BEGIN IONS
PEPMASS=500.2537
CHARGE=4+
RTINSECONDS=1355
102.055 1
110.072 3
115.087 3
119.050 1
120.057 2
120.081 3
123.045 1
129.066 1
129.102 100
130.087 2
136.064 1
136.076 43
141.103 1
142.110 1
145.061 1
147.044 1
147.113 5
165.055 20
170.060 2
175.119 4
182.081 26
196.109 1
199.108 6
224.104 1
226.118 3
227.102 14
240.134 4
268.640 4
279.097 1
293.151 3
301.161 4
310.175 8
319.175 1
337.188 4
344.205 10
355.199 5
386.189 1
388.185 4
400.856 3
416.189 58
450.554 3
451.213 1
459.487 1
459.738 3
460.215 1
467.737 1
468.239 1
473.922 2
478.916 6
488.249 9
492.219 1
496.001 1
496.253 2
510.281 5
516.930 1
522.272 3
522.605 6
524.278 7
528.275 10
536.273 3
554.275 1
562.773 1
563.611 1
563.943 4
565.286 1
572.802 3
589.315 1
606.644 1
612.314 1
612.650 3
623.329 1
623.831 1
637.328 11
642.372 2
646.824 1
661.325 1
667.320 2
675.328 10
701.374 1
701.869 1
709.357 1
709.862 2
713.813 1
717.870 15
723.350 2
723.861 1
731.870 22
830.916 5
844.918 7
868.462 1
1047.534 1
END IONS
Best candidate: SGRDPNH(cam)FRPAGLPEKY
Reliability: 0.70
Identified fragments:
* 102.055 = Imm-E
* 110.072 = Imm-H
* 120.081 = Imm-F
* 129.066 = int(AG)
* 136.076 = Imm-Y
* 145.061 = b2
* 182.081 = y1
* 199.108 = int(PE-CO)
* 226.118 = int(PAG)
* 227.102 = int(PE)
* 268.640 = y4²⁺
* 293.151 = y2-NH3
* 301.161 = b3
* 310.175 = y2
* 337.188 = int(PEK-H2O)
* 355.199 = int(PEK)
* 416.189 = b4
* 450.554 = b12³⁺
* 488.249 = b13³⁺
* 496.001 = p-NH3⁴⁺
* 496.253 = p-NH3⁴⁺+i
* 528.275 = y13³⁺
* 536.273 = y4
* 562.773 = b9²⁺
* 563.611 = b15³⁺
* 589.315 = y10²⁺
* 646.824 = b11²⁺
* 675.328 = b12²⁺
* 709.357 = int(PNH(cam)FR)
* 723.350 = b13-NH3²⁺
* 731.870 = b13²⁺
* 844.918 = b15²⁺

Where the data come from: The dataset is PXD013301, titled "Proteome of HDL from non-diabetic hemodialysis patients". Biological source: Homo sapiens. Experimental condition: material: HDL from plasma; clinical group: hemodialysis, non-diabetic. Protease for the digest: trypsin. The measurements were made on Q Exactive.